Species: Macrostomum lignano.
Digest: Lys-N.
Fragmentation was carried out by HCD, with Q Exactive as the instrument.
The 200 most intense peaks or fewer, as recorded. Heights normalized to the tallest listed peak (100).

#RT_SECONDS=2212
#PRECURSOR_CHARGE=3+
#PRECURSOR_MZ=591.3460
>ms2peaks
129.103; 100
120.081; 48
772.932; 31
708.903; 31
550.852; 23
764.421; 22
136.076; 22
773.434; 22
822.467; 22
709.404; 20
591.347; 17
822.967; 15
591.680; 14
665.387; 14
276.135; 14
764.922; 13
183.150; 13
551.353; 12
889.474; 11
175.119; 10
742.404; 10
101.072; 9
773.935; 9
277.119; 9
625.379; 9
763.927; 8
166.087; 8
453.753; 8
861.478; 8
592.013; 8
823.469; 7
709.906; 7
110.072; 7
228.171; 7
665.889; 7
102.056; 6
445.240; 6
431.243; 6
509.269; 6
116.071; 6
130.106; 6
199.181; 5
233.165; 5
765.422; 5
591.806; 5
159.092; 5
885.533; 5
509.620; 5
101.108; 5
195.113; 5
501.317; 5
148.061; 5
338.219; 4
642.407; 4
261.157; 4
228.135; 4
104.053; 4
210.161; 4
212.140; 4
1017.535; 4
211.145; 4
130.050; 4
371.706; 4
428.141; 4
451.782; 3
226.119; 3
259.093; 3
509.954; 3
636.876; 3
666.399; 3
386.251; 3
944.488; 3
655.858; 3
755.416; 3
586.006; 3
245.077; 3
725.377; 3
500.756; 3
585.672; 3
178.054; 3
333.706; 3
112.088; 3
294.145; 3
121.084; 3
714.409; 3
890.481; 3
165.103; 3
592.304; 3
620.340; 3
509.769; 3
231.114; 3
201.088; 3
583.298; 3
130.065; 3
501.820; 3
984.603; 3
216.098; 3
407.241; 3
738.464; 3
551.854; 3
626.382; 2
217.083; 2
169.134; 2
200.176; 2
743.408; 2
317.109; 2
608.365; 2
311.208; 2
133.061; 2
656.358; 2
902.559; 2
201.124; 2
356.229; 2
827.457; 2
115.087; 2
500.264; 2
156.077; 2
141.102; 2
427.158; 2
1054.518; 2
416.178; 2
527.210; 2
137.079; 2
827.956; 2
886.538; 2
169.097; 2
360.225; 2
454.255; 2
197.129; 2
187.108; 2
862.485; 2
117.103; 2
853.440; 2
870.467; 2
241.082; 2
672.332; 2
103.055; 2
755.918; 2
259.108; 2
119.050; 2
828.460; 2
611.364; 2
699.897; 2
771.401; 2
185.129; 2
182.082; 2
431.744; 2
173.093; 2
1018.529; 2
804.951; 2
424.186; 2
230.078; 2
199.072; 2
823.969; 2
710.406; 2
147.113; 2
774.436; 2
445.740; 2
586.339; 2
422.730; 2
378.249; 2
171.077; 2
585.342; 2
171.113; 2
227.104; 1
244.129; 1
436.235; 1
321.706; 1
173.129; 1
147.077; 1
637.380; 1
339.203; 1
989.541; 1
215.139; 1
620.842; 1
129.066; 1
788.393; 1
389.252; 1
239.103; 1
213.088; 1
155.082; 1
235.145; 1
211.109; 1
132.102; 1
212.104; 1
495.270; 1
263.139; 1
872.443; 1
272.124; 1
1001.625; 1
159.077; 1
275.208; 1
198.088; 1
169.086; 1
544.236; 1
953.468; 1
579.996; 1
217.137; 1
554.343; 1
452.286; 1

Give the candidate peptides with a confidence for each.
KVQSGGDVVFIPRLTR [0.99]

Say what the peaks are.
imm. Q at 101.072, a1 at 101.108, imm. R-NH3 at 112.088, imm. F at 120.081, imm. F+i at 121.084, y1 at 175.119, internal LT-H2O at 197.129, internal QS-H2O at 198.088, a2 at 200.176, b2-H2O at 210.161, b2-NH3 at 211.145, internal LT at 215.139, internal QS at 216.098, internal VQ at 228.135, b2 at 228.171, internal GGD at 230.078, internal GDV at 272.124, internal SGGD at 317.109, y5²⁺ at 321.706, b3-H2O at 338.219, b3-NH3 at 339.203, b3 at 356.229, y6²⁺ at 378.249, y3 at 389.252, y7²⁺ at 451.782, y7²⁺+i at 452.286, b10-H2O²⁺ at 500.264, b10-NH3²⁺ at 500.756, y8²⁺ at 501.317, y8²⁺+i at 501.820, b10²⁺ at 509.269, b10²⁺+i at 509.769, y9²⁺ at 550.852, y9²⁺+i at 551.353, y9²⁺+2i at 551.854, precursor-H2O³⁺ at 585.342, precursor-NH3³⁺ at 585.672, precursor-NH3³⁺+i at 586.006, precursor-NH3³⁺+2i at 586.339, precursor³⁺ at 591.347, precursor³⁺+i at 591.680, precursor³⁺+2i at 592.013, y10²⁺ at 608.365, y5-NH3 at 625.379, y5-NH3+i at 626.382, y11²⁺ at 636.876, y11²⁺+i at 637.380, y5 at 642.407, y12²⁺ at 665.387, y12²⁺+i at 665.889, b7 at 672.332, y13-H2O²⁺ at 699.897, y13²⁺ at 708.903, y13²⁺+i at 709.404, y13²⁺+2i at 709.906, y13²⁺+3i at 710.406, y6-NH3 at 738.464, a8 at 743.408, y14-H2O²⁺ at 763.927, y14-NH3²⁺ at 764.421, y14-NH3²⁺+i at 764.922, y14-NH3²⁺+2i at 765.422, b8 at 771.401, y14²⁺ at 772.932, y14²⁺+i at 773.434, y14²⁺+2i at 773.935, y14²⁺+3i at 774.436, y15²⁺ at 822.467, y15²⁺+i at 822.967, y15²⁺+2i at 823.469, y15²⁺+3i at 823.969, b9-NH3 at 853.440, b9 at 870.467, y7-NH3 at 885.533, y7-NH3+i at 886.538, y7 at 902.559, y8-NH3 at 984.603, a10 at 989.541, y8 at 1001.625, b10 at 1017.535, b10+i at 1018.529

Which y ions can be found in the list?
y1, y3, y5, y6, y7, y8, y9, y10, y11, y12, y13, y14 and y15.

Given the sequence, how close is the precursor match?
Taking 591.3441 as the calculated m/z, the error equals +3.2 ppm.

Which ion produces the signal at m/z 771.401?
m/z 771.401 is identified as b8, representing the first 8 residues (KVQSGGDV), charge 1+.